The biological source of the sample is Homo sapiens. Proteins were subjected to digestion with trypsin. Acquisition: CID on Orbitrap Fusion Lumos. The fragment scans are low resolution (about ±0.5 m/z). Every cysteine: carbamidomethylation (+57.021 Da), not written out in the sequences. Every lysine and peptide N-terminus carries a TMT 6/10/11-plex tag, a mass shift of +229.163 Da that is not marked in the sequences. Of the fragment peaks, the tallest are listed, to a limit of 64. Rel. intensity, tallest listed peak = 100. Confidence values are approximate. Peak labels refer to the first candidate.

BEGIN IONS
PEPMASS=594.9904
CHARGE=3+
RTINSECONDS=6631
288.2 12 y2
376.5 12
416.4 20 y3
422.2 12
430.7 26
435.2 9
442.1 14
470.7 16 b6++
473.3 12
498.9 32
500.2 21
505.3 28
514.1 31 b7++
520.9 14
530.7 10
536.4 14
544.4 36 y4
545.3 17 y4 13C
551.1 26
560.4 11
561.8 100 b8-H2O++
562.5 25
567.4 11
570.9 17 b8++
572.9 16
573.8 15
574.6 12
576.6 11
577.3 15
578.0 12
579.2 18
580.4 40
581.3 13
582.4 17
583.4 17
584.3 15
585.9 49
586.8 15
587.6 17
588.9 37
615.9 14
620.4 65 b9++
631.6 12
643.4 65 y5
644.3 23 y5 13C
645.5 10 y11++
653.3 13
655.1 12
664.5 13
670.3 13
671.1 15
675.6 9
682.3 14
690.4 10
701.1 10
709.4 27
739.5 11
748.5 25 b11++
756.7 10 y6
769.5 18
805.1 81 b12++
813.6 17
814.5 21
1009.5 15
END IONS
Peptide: TYEPYGSLVQQIR (prob. 0.90)
PTMs: only the fixed ones; Chemical formula: C78[13C]4H128N19[15N]O24; Monoisotopic mass: 1781.9515 Da; Precursor mass error: -1.2 ppm; Matched intensity: 39%; Bond coverage: 8 of 12; Organism: Homo sapiens; Measured neutral mass: 1781.949 Da; Order not shown by the fragments: T1-Y2, E3-G6